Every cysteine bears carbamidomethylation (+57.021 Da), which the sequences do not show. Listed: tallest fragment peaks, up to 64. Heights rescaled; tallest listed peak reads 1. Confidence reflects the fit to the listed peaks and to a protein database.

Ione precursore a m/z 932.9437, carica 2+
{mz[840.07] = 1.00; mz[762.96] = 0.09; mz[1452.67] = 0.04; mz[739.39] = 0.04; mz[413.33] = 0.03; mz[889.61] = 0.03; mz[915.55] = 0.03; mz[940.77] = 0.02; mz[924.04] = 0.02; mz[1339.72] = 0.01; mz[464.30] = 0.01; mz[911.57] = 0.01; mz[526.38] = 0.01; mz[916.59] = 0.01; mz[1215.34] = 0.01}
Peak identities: y3 (413.33) | y4 (526.38) | y13^2+ (762.96) | y15^2+ (840.07) | b13 (1339.72) | b14 (1452.67)
Sequences that fit:
- GEPGPPDCDGPLFLPYK[Label:13C(6)] | very likely
Mods: a heavy SILAC label on K17; Chemical formula: C79[13C]6H123N19O26S; Theoretical neutral mass: 1863.8809 Da; Mass error: -4.3 ppm; Intensity explained: 87%; From protein: Ribosome-binding protein 1 (Rrbp1, Q99PL5); Taxon: Mus musculus; Residues the ladder does not order: G1-E2, P3-G4, P5-F13, P15-K17

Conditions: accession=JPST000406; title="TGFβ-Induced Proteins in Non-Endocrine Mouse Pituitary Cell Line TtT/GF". The biological material was derived from Mus musculus. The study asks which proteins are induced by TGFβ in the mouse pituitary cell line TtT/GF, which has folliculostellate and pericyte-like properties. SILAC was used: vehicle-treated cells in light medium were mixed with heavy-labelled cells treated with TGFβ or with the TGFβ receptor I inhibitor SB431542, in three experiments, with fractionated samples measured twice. Recorded for this sample: strain: TtT/GF; material: cultured cells; silac mix: vehicle (light) and TGFβ (heavy); fraction: fraction 2. Digested with trypsin. Spectra from LTQ Orbitrap. Expect fragment mass errors of up to 0.5 m/z.